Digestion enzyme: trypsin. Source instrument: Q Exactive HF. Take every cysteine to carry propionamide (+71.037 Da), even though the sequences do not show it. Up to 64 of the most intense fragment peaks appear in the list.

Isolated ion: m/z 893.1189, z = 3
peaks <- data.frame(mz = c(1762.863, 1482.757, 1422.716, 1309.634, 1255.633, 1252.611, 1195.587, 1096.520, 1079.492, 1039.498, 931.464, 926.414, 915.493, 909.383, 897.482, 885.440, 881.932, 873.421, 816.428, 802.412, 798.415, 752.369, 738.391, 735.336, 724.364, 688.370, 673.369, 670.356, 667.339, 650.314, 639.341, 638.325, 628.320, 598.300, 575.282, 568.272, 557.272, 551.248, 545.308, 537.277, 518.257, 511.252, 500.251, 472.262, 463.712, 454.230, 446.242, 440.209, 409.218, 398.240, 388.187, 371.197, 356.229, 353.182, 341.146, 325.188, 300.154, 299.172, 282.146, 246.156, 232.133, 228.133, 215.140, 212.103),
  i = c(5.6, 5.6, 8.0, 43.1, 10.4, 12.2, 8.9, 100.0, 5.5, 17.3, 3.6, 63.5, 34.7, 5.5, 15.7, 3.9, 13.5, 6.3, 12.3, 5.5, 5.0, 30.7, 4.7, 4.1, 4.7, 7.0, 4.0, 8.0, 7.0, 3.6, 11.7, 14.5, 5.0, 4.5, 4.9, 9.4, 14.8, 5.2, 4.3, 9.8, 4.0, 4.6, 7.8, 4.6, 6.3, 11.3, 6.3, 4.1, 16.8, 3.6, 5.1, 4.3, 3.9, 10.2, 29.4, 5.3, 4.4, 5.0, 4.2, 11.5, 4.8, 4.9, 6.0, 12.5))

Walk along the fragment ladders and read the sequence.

The 3+ precursor ion, m/z 893.1189, has neutral mass 2676.335 Da.

y ions: C-terminus first, starting mass water plus a proton (19.018):
y2 246.156: +227.138 = a gap that fits A + R, or L/I + N, or Q + V (order open)
y3 409.218: +163.062 = Y
y4 537.277: +128.059 = Q
y5 638.325: +101.048 = T
y6 752.369: +114.044 = N
y7 926.414: +174.045 = C(+71.04)
y8 1039.498: +113.084 = L/I
y9 1096.520: +57.022 = G
y10 1195.587: +99.067 = V
y11 1252.611: +57.024 = G
y12 1309.634: +57.023 = G
y13 1422.716: +113.082 = L/I
y ion 1762.863: +340.147 = residues not identified by this step
Last y -> MH+ (whole peptide): 914.48 = residues not identified by this step

b ions read from the N-terminal end; the starting point is a proton (1.007):
b ion 300.154: +299.147 = a gap that fits L/I + W (order open)
b ion 371.197: +71.043 = A
b ion 518.257: +147.060 = F
b ion 575.282: +57.025 = G
b ion 688.370: +113.088 = L/I
b ion 816.428: +128.058 = Q
b ion 915.493: +99.065 = V
b ion 1255.633: +340.140 = residues not identified by this step
b ion 1482.757: +227.124 = a gap that fits A + R, or L/I + N, or Q + V (order open)

That gives [299.147 Da]AFGLQV[340.140 Da]LGGVGLCNTQY[227.138 Da]; these steps do not settle the rest. L = Leu or Ile.

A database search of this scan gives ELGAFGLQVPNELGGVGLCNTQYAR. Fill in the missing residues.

Gap 299.147 -> ELG (299.148)
Gap 340.140 -> PNE (340.138)
Gap 227.138 -> AR (227.138)
Whole peptide: calculated 2676.333 Da, measured 2676.335.

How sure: high
Ion assignments: y9 (1096.520) | y7 (926.414) | y12 (1309.634) | b9 (915.493) | y6 (752.369) | internal-PNE (341.146) | y8 (1039.498) | y3 (409.218) | b9-H2O (897.482) | b6-H2O (557.272) | y5 (638.325) | y16 2+ (881.932) | internal-PN (212.103) | b8 (816.428) | y11 (1252.611) | y2 (246.156) | internal-PNEL (454.230) | b12 (1255.633) | b4-H2O (353.182) | y4 (537.277) | internal-PNELGG (568.272) | y10 (1195.587) | b7-H2O (670.356) | y13 (1422.716) | b5-H2O (500.251) | b7 (688.370) | y7 2+ (463.712) | internal-FGLQ (446.242) | y16-NH3 2+ (873.421) | a2 (215.140) | y16 (1762.863) | b15 (1482.757) | y7-NH3 (909.383) | y9-NH3 (1079.492) | internal-QVP (325.188) | internal-GLQ (299.172) | b8-H2O (798.415) | b6 (575.282) | internal-QV (228.133) | y8-H2O 2+ (511.252) | y10 2+ (598.300) | b3 (300.154) | b4 (371.197) | b3-H2O (282.146) | y6-NH3 (735.336) | b5 (518.257) | y17 2+ (931.464) | internal-GLQV (398.240)